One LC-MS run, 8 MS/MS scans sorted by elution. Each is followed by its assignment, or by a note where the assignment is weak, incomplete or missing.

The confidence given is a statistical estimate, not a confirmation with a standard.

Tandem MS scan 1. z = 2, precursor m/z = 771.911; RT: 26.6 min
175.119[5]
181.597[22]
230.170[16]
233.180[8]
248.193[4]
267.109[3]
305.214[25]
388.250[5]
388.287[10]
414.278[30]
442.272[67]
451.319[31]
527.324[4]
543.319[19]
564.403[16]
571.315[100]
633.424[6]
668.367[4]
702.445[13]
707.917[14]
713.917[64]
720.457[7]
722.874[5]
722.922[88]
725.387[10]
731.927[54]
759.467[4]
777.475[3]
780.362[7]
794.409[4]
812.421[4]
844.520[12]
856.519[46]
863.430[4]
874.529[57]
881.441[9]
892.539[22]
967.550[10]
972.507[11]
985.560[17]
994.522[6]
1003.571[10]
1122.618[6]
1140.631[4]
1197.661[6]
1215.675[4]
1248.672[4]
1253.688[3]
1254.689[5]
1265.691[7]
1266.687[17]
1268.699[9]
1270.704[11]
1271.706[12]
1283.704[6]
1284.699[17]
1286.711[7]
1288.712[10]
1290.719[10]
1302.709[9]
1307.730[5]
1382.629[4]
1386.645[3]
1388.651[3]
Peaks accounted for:
ion	m/z
tag ion	305.214
a1	414.278
b1	442.272
y1	451.319
a2	543.319
y2	564.403
b2	571.315
y3-H3PO4	633.424
b3	668.367
y4-H3PO4	720.457
p-H3PO4(2+)	722.922
b4	725.387
y5-H3PO4	777.475
b5-H2O	794.409
b5	812.421
y6-H3PO4	874.529
b6-H3PO4	881.441
y6	972.507
b7-H3PO4	994.522
y7-H3PO4	1003.571
Candidate peptides: {"[TMTpro]-HEPGSS[Phospho]LK[TMTpro]": "high, 98%"}

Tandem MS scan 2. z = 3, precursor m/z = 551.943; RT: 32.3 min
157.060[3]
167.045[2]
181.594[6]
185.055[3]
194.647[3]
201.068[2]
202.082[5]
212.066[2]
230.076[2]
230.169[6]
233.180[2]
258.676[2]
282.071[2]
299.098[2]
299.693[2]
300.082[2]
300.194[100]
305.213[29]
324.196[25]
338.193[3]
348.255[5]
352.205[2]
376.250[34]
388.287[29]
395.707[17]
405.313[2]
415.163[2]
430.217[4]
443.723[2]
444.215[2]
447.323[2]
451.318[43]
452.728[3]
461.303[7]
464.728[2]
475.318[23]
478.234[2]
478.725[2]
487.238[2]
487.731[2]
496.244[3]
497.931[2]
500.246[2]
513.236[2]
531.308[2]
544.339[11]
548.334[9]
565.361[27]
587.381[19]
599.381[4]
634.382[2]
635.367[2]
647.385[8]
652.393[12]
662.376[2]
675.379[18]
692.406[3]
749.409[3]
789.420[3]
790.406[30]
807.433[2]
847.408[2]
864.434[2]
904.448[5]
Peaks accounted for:
ion	m/z
int. NS	202.082
int. DN	230.076
tag ion	305.213
a1	348.255
b1	376.250
a2	447.323
y1	451.318
b2	475.318
b3-H3PO4	544.339
y2-NH3	548.334
y2	565.361
y3-H2O	634.382
y3-NH3	635.367
y3	652.393
b4-H3PO4	675.379
y4-NH3	749.409
b5-H3PO4	790.406
y5-NH3	864.434
b6-H3PO4	904.448
Candidate peptides: {"[TMTpro]-AVS[Phospho]MDNSNK[TMTpro]": "high, 99%"}

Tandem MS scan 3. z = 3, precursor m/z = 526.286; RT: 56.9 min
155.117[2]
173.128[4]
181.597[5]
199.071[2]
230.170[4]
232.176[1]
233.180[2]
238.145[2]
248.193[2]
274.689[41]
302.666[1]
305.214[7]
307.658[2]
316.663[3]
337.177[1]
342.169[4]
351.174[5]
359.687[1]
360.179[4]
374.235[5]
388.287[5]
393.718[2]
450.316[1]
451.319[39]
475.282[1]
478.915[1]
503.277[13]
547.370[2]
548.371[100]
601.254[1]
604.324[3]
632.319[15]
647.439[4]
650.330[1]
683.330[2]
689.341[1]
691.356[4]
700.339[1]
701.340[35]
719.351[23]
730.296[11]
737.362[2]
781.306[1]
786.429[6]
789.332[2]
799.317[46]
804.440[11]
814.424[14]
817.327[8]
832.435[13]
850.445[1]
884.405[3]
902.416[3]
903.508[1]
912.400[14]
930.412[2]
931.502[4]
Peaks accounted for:
ion	m/z
y2(2+)	274.689
tag ion	305.214
y1	451.319
b2-H3PO4	503.277
y2	548.371
b2	601.254
b3-H3PO4	632.319
y3	647.439
b4-H3PO4	719.351
b3	730.296
a4	789.332
b4-H2O	799.317
b4	817.327
b5-H3PO4	832.435
a5	902.416
b5-H2O	912.400
b5	930.412
b6-H3PO4	931.502
Candidate peptides: {"[TMTpro]-S[Phospho]EESIVPK[TMTpro]": "high, 99%"}

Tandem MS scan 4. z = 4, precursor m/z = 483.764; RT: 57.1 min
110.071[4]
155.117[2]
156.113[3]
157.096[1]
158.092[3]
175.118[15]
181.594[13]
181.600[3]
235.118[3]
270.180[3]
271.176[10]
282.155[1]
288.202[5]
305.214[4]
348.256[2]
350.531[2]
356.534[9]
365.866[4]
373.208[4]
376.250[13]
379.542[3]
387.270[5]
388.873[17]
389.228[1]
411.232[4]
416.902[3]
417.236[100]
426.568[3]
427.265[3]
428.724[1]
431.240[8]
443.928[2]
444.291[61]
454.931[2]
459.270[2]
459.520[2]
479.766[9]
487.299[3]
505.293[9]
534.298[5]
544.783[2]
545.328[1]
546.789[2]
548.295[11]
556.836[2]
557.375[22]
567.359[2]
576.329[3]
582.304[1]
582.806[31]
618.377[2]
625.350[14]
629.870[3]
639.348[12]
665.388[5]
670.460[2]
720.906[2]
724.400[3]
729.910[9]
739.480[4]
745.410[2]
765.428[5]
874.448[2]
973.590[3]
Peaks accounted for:
ion	m/z
H immonium	110.071
int. GV	157.096
y1-NH3	158.092
y1	175.118
int. PH	235.118
int. IGV	270.180
y2-NH3	271.176
y2	288.202
tag ion	305.214
a1	348.256
b7(3+)	365.866
b1	376.250
y3	387.270
y4-NH3	427.265
b5(2+)	431.240
y4	444.291
p-H3PO4(4+)	459.270
p-H3PO4(4+) M+1	459.520
b6(2+)	479.766
y9-H3PO4(2+)	487.299
b2	505.293
b7(2+)	548.295
y5	557.375
b3	576.329
b8-H3PO4(2+)	582.806
y11-H3PO4(2+)	629.870
b9-H3PO4(2+)	639.348
y12-H3PO4(2+)	665.388
y6	670.460
b11-H3PO4(2+)	724.400
y13-H3PO4(2+)	729.910
y7-H3PO4	739.480
y9-H3PO4	973.590
Candidate peptides: {"[TMTpro]-AEAERPHS[Phospho]LIGVIR": "high, 99%"}

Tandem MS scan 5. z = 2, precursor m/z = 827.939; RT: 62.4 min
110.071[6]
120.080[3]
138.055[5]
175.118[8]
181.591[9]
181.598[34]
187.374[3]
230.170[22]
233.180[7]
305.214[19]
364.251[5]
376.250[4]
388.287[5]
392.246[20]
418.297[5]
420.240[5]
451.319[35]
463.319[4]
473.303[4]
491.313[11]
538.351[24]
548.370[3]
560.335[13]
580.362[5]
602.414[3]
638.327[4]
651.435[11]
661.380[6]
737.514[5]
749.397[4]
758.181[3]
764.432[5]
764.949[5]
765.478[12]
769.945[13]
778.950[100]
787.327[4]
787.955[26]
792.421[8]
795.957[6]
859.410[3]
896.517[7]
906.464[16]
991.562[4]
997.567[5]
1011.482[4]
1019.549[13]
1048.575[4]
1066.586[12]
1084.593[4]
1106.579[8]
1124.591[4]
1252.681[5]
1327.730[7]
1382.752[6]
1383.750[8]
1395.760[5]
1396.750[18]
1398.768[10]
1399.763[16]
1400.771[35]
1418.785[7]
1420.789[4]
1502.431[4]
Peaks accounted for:
ion	m/z
tag ion	305.214
a1	364.251
b1	392.246
y1	451.319
a2	463.319
b2-H2O	473.303
b2	491.313
y2	538.351
b3-H3PO4	560.335
y3	651.435
b4-H3PO4	661.380
y4	765.478
p-H3PO4(2+)	778.950
b5-H3PO4	792.421
y5	896.517
b6-H3PO4	906.464
y6	997.567
b7-H3PO4	1019.549
y7-H3PO4	1066.586
b8-H3PO4	1106.579
Candidate peptides: {"[TMTpro]-SVS[Phospho]TMNLSK[TMTpro]": "high, 98%"}

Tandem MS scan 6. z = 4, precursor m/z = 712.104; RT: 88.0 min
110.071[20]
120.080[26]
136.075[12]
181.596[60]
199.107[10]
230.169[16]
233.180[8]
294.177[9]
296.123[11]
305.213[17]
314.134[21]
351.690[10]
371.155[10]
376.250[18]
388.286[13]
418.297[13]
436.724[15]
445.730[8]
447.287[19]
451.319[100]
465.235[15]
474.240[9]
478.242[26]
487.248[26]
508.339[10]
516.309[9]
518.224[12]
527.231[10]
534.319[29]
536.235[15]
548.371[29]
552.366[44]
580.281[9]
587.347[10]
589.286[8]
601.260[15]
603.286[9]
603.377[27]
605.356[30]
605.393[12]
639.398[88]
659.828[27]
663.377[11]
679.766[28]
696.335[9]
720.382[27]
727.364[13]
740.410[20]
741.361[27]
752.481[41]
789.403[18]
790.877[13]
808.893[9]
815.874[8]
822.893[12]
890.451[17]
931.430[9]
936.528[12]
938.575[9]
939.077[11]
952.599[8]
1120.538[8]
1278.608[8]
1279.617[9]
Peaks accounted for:
ion	m/z
F immonium	120.080
int. TP	199.107
int. PTD-H2O	296.123
tag ion	305.213
int. PTD	314.134
int. PTDG	371.155
b1	376.250
b2	447.287
y1	451.319
b3-H2O	516.309
int. PTDGF	518.224
b3	534.319
y2	552.366
b4-H2O	587.347
b4	605.356
y3	639.398
b5	720.382
y4	752.481
b6-H3PO4	789.403
b7-H3PO4	890.451
y6	952.599
b9-H3PO4	1120.538
b11-H3PO4	1278.608
b11-H3PO4 M+1	1279.617
Candidate peptides: {"[TMTpro]-AASADS[Phospho]TTEGTPTDGFTVLSTK[TMTpro]": "fairly high, 85%", "[TMTpro]-AASADST[Phospho]TEGTPTDGFTVLSTK[TMTpro]": "very low, 10%"}
Localization is not certain.

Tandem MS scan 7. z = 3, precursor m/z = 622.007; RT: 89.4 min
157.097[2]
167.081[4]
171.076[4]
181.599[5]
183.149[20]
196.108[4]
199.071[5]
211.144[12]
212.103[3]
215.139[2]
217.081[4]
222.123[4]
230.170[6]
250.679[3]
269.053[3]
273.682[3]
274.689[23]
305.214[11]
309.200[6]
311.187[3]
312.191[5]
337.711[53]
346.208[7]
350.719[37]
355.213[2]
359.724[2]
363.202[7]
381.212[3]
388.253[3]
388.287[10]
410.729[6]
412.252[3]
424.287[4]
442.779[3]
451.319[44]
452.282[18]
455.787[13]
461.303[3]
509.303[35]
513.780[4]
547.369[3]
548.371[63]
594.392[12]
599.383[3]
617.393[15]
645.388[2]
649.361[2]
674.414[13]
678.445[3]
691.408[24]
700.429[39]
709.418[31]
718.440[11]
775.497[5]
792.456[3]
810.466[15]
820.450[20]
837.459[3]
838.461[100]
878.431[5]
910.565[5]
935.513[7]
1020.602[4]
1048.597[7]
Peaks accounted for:
ion	m/z
int. PL-CO	183.149
int. SE-H2O	199.071
int. PL	211.144
int. LT	215.139
int. SE	217.081
int. TS[Phospho]	269.053
y2(2+)	274.689
tag ion	305.214
y3-H3PO4(2+)	309.200
int. PLT	312.191
y4-H3PO4(2+)	359.724
a1	424.287
y1	451.319
b1	452.282
b2	509.303
y6(2+)	513.780
y2	548.371
a3	594.392
y3-H3PO4	617.393
b4-H2O	691.408
b4	709.418
y4-H3PO4	718.440
a5	810.466
b5-H2O	820.450
b5	838.461
b6	935.513
a7	1020.602
b7	1048.597
Candidate peptides: {"[TMTpro]-FGISEPLTS[Phospho]PK[TMTpro]": "high, 99%"}

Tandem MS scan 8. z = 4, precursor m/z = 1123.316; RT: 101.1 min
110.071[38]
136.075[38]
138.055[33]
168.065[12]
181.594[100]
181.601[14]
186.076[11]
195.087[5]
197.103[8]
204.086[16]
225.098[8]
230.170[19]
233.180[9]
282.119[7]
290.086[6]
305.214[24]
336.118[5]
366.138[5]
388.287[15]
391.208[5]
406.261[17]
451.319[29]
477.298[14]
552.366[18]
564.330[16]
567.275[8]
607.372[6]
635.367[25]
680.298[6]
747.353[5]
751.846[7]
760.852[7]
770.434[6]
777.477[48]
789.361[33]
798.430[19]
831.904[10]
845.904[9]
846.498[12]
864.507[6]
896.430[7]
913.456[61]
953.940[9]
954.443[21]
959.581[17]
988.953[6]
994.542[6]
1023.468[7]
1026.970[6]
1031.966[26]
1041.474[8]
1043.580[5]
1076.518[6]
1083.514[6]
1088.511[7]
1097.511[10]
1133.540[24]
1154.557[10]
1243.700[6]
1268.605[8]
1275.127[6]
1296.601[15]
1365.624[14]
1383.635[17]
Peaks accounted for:
ion	m/z
H immonium	110.071
Y immonium	136.075
int. HG	195.087
int. SH-CO	197.103
int. SH	225.098
int. SHG	282.119
tag ion	305.214
int. DYG	336.118
b1	406.261
y1	451.319
b2	477.298
y2	552.366
b3	564.330
a4	607.372
b4	635.367
b11-H2O(2+)	751.846
b11(2+)	760.852
a5	770.434
y4	777.477
b12(2+)	789.361
b5	798.430
b13(2+)	845.904
y5-H3PO4	846.498
b14(2+)	896.430
b6	913.456
b15(2+)	953.940
y6-H3PO4	959.581
b17-H2O(2+)	1031.966
y13-H3PO4(2+)	1043.580
b7	1076.518
b18-H2O(2+)	1088.511
b18(2+)	1097.511
b8	1133.540
y17-H3PO4(2+)	1243.700
a9	1268.605
b21(2+)	1275.127
b9	1296.601
b10-H2O	1365.624
b10	1383.635
Candidate peptides: {"[TMTpro]-TASAYDYGYSHGLTDSSLLLEDYSSK[TMTpro]LS[Phospho]PQTK[TMTpro]": "medium, 75%", "[TMTpro]-TASAYDYGYSHGLTDSS[Phospho]LLLEDYSSK[TMTpro]LSPQTK[TMTpro]": "very low, 5%", "[TMTpro]-TASAYDYGYSHGLTDSSLLLEDYS[Phospho]SK[TMTpro]LSPQTK[TMTpro]": "very low, 5%", "[TMTpro]-TASAYDYGYSHGLTDSSLLLEDYSS[Phospho]K[TMTpro]LSPQTK[TMTpro]": "very low, 5%"}
Localization is not certain.

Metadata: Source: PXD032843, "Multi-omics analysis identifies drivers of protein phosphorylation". Derived from Mus musculus. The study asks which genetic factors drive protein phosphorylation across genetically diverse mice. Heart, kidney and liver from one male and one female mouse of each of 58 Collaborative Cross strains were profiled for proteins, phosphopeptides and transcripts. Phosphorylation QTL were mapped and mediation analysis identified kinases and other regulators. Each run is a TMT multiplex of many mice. The sample: strain: Collaborative Cross strains (mixed in multiplex); material: heart; treatment: fasted 6 hours; extract: Fe-NTA phosphopeptide enrichment; multiplexed samples: male and female mice of 58 Collaborative Cross strains plus pooled reference. Enzyme: trypsin. Fragmentation used: HCD.